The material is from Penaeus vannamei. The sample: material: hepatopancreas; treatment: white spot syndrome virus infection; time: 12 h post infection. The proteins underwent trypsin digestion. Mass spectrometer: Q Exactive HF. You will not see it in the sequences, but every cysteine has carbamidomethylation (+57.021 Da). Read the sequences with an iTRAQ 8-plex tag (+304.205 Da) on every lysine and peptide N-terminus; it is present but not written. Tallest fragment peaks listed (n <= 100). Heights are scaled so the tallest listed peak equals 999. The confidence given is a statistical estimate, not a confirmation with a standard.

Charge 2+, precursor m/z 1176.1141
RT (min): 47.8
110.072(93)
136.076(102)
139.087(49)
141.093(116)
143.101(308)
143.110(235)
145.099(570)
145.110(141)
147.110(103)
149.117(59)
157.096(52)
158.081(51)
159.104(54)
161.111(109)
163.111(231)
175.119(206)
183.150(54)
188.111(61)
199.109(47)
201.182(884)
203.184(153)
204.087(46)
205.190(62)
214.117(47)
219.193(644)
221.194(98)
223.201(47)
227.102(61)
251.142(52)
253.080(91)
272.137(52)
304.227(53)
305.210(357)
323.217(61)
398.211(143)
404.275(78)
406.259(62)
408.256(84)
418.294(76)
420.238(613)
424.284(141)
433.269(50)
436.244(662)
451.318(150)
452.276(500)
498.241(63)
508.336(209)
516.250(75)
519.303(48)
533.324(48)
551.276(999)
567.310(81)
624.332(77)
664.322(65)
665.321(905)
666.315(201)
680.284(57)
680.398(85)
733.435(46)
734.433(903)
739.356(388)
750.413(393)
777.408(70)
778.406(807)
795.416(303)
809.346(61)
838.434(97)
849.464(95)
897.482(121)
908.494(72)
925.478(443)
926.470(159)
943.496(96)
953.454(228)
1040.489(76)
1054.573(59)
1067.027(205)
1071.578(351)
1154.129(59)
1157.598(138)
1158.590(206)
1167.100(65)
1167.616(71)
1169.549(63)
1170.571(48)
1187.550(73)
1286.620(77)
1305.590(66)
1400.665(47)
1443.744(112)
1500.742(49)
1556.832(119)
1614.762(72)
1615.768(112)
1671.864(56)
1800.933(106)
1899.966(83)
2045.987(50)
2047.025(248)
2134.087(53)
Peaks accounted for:
175.119: y1
272.137: y2-NH3
424.284: a1
452.276: b1
680.398: b3
777.408: b4-H2O
795.416: b4
809.346: y6
908.494: b5
1167.100: parent-H2O 2+
1167.616: parent-NH3 2+
1443.744: y9
1556.832: y10
1671.864: y11
1899.966: y13
Peptide: FVEDITTKEEDFNR, probability 0.90
Mods: only the fixed ones
Elemental formula: C90[13C]14H163N25[15N]2O34
Explained intensity: 11%
Backbone bonds with an ion: 6 of 13
Residues whose order the peaks leave open: V2-E3, T6-K8, E9-N13